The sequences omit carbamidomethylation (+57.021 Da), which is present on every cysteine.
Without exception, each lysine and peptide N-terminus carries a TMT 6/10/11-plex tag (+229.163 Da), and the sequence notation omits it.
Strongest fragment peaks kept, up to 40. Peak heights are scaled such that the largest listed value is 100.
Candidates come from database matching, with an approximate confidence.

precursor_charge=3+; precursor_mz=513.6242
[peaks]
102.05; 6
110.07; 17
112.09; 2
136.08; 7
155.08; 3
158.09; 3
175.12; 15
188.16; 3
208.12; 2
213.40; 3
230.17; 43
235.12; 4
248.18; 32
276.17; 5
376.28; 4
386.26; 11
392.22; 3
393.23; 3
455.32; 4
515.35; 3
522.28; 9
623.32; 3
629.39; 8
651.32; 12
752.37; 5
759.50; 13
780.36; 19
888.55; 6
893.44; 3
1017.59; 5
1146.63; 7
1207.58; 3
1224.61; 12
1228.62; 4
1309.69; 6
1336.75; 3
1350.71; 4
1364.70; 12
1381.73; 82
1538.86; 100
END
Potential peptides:
#1 YEEEINKR, confident
Molecular formula: C62[13C]8H113N15[15N]2O21 | Precursor error: +0.1 ppm | Share of listed intensity explained: 56% | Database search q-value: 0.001 | Precursor neutral mass: 1537.851 Da
Fragment matches: y1 175.12 | y4 759.50 | y5 888.55 | y6 1017.59 | y7 1146.63 | b1 393.23 | b2 522.28 | b3 651.32 | b4 780.36 | b5 893.44 | y1-NH3 158.09 | y2-NH3 515.35 | y3-NH3 629.39 | a3 623.32 | a4 752.37 | precursor 1538.86 | imm E 102.05 | imm R-NH3 112.09 | imm Y 136.08 | intact tag 230.17

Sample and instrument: Material from Homo sapiens was analysed. Sample details: material: esophageal biopsy; multiplexed: Barrett's esophagus, paired adjacent normal and non-Barrett's control biopsies. The proteins were cleaved with trypsin. Measurements were performed with Q Exactive HF-X as the instrument. Processing: isotope clusters collapsed and converted to charge 1; other peaks left as measured.